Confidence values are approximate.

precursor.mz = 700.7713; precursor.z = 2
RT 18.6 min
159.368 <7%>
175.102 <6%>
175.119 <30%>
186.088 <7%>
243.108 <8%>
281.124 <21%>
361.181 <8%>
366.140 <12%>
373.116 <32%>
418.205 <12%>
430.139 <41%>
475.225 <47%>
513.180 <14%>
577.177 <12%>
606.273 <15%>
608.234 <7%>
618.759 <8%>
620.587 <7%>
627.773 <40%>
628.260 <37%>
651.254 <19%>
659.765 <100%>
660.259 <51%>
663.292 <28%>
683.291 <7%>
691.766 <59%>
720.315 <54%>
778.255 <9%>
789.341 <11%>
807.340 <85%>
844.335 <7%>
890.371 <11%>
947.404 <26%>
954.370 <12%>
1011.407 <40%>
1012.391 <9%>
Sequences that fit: {"QGGM[Oxidation]GM[Oxidation]SGGMGGADR": "99%"}
Modified residues: oxidation on M4 and oxidation on M6
Chemical formula: C50H85N19O22S3
Calculated monoisotopic mass: 1399.5279 Da
Intensity explained: 60%
Cleavages seen: 12 of 14
Protein: Uncharacterized protein (RvY_12593-1, A0A1D1VM12)
Location: 305-319
Species: Ramazzottius varieornatus
Observed mass: 1399.528 Da
Stretches of unproven order: Q1-G2, A13-D14
Ion assignments: 175.119 y1 | 186.088 b2 | 243.108 b3 | 361.181 y3 | 373.116 b4-NH3 | 418.205 y4 | 430.139 b5-NH3 | 475.225 y5 | 577.177 b6-NH3 | 606.273 y6 | 608.234 y13++ | 663.292 y7 | 691.766 prec-H2O++ | 720.315 y8 | 778.255 b9-NH3 | 789.341 y9-H2O | 807.340 y9 | 947.404 y11-CH4SO | 954.370 y10 | 1011.407 y11

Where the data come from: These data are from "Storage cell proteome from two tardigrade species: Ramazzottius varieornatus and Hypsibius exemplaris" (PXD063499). Species in the dataset: Ramazzottius varieornatus and Hypsibius exemplaris. The sample: material: storage cells; treatment: starved 48 h. Enzyme: trypsin. The instrument in this experiment was Orbitrap Exploris 480; ions were fragmented by HCD.